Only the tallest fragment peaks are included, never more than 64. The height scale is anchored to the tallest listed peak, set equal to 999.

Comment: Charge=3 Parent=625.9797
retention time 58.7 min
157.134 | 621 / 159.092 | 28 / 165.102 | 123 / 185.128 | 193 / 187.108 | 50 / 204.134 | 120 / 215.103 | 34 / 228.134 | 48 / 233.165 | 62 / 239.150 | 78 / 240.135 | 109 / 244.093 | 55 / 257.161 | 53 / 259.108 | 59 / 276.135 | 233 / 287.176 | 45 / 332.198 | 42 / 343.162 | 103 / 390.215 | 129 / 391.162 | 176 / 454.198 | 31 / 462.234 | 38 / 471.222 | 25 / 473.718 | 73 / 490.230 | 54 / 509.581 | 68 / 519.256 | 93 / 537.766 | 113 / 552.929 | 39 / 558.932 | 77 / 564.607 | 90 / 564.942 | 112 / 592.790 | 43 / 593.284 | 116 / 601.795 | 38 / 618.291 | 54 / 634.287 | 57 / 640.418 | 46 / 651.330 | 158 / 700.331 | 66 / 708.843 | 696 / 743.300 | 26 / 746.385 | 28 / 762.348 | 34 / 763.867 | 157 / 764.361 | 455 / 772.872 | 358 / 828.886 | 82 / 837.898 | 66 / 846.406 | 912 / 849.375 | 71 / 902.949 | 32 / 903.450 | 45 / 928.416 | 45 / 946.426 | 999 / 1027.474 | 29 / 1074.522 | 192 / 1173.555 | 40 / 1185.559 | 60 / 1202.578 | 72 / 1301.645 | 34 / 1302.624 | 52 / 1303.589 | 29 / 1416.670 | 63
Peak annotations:
y2 204.13
y3 390.22
y4 519.26
y5 634.29
y6 762.35
y7 849.38
y8 946.43
y8^2 473.72
y9 1074.52
y9^2 537.77
y10 1202.58
y10^2 601.80
y11 1301.65
y11^2 651.33
y12 1416.67
y12^2 708.84
y13^2 772.87
y14^2 846.41
y14^3 564.61
y15^2 902.95
b2 185.13
b3 332.20
y2-NH3 187.11
y8-H2O 928.42
y10-NH3 1185.56
y10-H2O^2 592.79
y10-NH3^2 593.28
y12-NH3^2 700.33
y13-H2O^2 763.87
y13-NH3^2 764.36
y14-NH3^2 837.90
a2 157.13
int DV 215.10
int VQ 228.13
int QD 244.09
int QK 257.16
int FQ 276.14
int QDV 343.16
int FQD 391.16
int QDVQ 471.22
int FQDV 490.23
int PSQDEW 743.30
immonium W 159.09
y14^3 isotope 564.94
y15^2 isotope 903.45
Call: ALFQDVQKPSQDEWGK
P(correct): 99%
Other candidates: none close
Mods: none
Formula: C84H126N22O27
Precursor mass error: +0.5 ppm
Matched intensity: 87%
Bond coverage: 14 of 15
Order not shown by the fragments: G15-K16

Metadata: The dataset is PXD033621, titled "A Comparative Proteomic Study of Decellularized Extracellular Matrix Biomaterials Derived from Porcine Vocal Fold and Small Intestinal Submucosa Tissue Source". Source organism: Sus scrofa. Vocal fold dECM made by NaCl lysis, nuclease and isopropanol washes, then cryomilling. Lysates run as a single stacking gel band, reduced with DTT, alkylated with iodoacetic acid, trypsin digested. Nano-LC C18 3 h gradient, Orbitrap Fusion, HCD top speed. Conditions of this sample: material: vocal fold; treatment: decellularized. The peptides result from digestion with trypsin. Which instrument? Orbitrap Fusion.